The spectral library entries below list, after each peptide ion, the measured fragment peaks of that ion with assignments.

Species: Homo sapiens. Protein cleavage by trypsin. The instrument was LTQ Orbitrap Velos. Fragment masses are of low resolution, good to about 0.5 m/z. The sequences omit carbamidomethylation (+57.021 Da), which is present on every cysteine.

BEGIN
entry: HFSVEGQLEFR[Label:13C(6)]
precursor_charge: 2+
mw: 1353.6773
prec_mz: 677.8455
* 212.04;3
* 257.06;11 a_2
* 285.06;36 b_2
* 286.09;4
* 322.12;4
* 324.05;6
* 328.15;12 y_2
* 329.12;3
* 336.10;2
* 354.12;3 b_3-H2O
* 372.10;3 b_3
* 391.13;2
* 440.29;5
* 453.17;6 b_4-H2O
* 457.18;4 y_3
* 471.16;3 b_4
* 540.35;3
* 563.41;7
* 570.22;9 y_4
* 584.52;16
* 600.22;13 b_5
* 609.39;6 y_10++
* 643.27;17
* 659.42;19
* 660.32;29
* 661.33;12
* 665.61;8
* 668.03;29
* 668.91;100 prec-H2O++
* 712.29;8
* 742.37;7
* 755.31;26 y_6
* 756.32;8 y_6 13C
* 769.47;3
* 773.36;3
* 785.22;4 b_7
* 805.65;3
* 840.52;4
* 851.36;4
* 876.56;5
* 879.37;10
* 880.38;5
* 884.34;22 y_7
* 885.36;8 y_7 13C
* 902.47;4
* 909.48;6
* 924.63;4
* 965.48;3 y_8-H2O
* 966.40;2
* 983.38;18 y_8
* 984.38;7 y_8 13C
* 1009.30;3 b_9-H2O
* 1026.41;5
* 1027.31;14 b_9
* 1028.39;5 b_9 13C
* 1052.41;9 y_9-H2O
* 1053.37;5
* 1069.39;4
* 1070.37;87 y_9
* 1071.38;35 y_9 13C
* 1106.18;2
* 1125.43;3
* 1217.41;20 y_10
* 1218.43;9 y_10 13C
END
Chance of being right: 99%

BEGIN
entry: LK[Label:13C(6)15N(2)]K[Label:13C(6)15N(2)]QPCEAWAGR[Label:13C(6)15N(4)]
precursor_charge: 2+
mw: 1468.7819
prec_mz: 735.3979
* 229.09;2
* 247.09;3
* 248.17;2
* 250.16;5 b_2
* 265.15;2
* 313.11;1 y_3
* 361.19;1
* 368.22;1 b_3-H2O
* 386.27;5 b_3
* 429.22;2
* 479.34;2
* 496.31;18 b_4-H2O
* 497.29;5
* 499.22;4 y_4
* 513.33;3
* 514.32;25 b_4
* 515.28;3 b_4 13C
* 533.83;7 y_9-H2O++
* 570.27;6 y_5
* 571.27;2 y_5 13C
* 593.42;3 b_5-H2O
* 601.51;2
* 602.29;2
* 610.84;59 y_10++
* 611.84;2
* 620.51;2
* 678.89;13 y_11++
* 681.01;2
* 703.91;3
* 708.88;4
* 717.48;9
* 718.37;4
* 726.12;12 prec-H2O++
* 726.91;9
* 859.32;3 y_7
* 860.39;1 y_7 13C
* 882.43;1 b_7-H2O
* 900.42;3 b_7
* 955.41;6
* 956.34;100 y_8
* 957.33;53 y_8 13C
* 958.34;2
* 971.52;2 b_8
* 1066.52;3 y_9-H2O
* 1067.35;9 y_9-NH3
* 1068.35;5 y_9-NH3 13C
* 1083.41;1
* 1084.38;25 y_9
* 1085.37;14 y_9 13C
* 1157.47;2
* 1158.49;1
* 1220.46;10 y_10
* 1221.45;6 y_10 13C
* 1228.60;2 b_10
END
Chance of being right: 99%

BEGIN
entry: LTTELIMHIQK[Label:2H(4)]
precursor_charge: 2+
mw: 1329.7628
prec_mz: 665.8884
* 215.12;5 b_2
* 243.13;6
* 261.14;7 y_2-H2O
* 262.13;9 y_2-NH3
* 269.16;6
* 279.23;9 y_2
* 280.21;5
* 298.12;9 b_3-H2O
* 344.24;8
* 382.16;15
* 392.26;28 y_3
* 399.26;5
* 409.19;7
* 427.21;12 b_4-H2O
* 439.21;5
* 443.60;7
* 445.23;15 b_4
* 510.22;14
* 522.25;14
* 529.33;64 y_4
* 530.31;17 y_4 13C
* 540.36;25 b_5-H2O
* 549.81;55
* 558.62;100 y_9++
* 559.30;19
* 581.32;17
* 609.37;40 y_10++
* 642.37;19 y_5-H2O
* 643.48;14
* 647.70;61
* 648.36;20
* 653.38;16 b_6-H2O
* 656.22;17
* 656.94;75 prec-H2O++
* 725.47;6
* 763.38;25
* 766.39;9
* 772.44;8
* 773.44;92 y_6
* 774.44;15 y_6 13C
* 776.99;10
* 784.26;11
* 787.38;12
* 874.59;5
* 883.63;6
* 885.55;5
* 886.49;57 y_7
* 887.56;7 y_7 13C
* 900.49;6
* 906.02;6
* 911.46;7 a_8
* 939.46;30 b_8
* 940.44;7 b_8 13C
* 966.46;6
* 1015.54;22 y_8
* 1016.53;7 y_8 13C
* 1052.51;39 b_9
* 1053.50;10 b_9 13C
* 1062.46;9
* 1116.57;41 y_9
* 1117.62;8 y_9 13C
* 1180.59;44 b_10
* 1181.63;12 b_10 13C
* 1198.62;5
END
Chance of being right: 99%